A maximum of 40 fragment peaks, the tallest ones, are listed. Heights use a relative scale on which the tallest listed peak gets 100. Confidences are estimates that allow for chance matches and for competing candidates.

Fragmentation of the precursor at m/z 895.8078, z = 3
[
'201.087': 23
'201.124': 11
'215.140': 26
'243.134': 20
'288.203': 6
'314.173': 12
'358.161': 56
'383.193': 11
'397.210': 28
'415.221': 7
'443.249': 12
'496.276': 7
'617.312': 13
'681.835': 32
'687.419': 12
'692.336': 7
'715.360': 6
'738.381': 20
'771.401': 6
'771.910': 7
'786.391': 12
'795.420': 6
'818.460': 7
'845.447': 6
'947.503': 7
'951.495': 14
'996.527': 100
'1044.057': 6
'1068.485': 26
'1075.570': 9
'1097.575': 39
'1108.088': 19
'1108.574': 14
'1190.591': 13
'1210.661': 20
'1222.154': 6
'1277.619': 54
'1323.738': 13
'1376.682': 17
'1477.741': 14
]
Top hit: LEDIGAGKPQSHELLTPLAEAWGPR (very high, 99%)
Calculated mass: 2684.3922 Da | Matched intensity: 58% | Backbone bonds with an ion: 13 of 24 | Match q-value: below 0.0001 | From protein: Squalene/phytoene synthase (Pden_4061, A1B9D3) | Protein positions: 66-90 | Stretches of unproven order: L1-E2, G5-A6, G7-K8, P9-S11, P17-L18, E20-R25
Identified fragments:
215.140 a2+
243.134 b2+
358.161 b3+
617.312 b12++
681.835 b13++
692.336 int. PQSHEL
715.360 y6+
738.381 b14++
786.391 y7+
795.420 y14++
845.447 b16++
951.495 y17++
996.527 y9+
1044.057 y19++
1097.575 y10+
1108.088 y21++
1210.661 y11+
1222.154 y23++
1323.738 y12+
Looks chimeric with: AEITVSDQEMTQAVLR (2+, m/z 895.95): b2+ 201.087, y2+ 288.203, b3+ 314.173, b4+ 415.221, y6+ 687.419, y7+ 818.460, y8+ 947.503, y10+ 1190.591, y11+ 1277.619, y12+ 1376.682, y13+ 1477.741

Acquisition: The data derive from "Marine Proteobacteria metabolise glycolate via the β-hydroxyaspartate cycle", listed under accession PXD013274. Source organism: Paracoccus denitrificans PD1222. The sample: strain: PD1222; material: cells; time: mid-exponential phase; extract: SDS lysate, tryptic peptides (SP3). Enzyme: trypsin. The mass spectrometer used for acquisition was Q Exactive.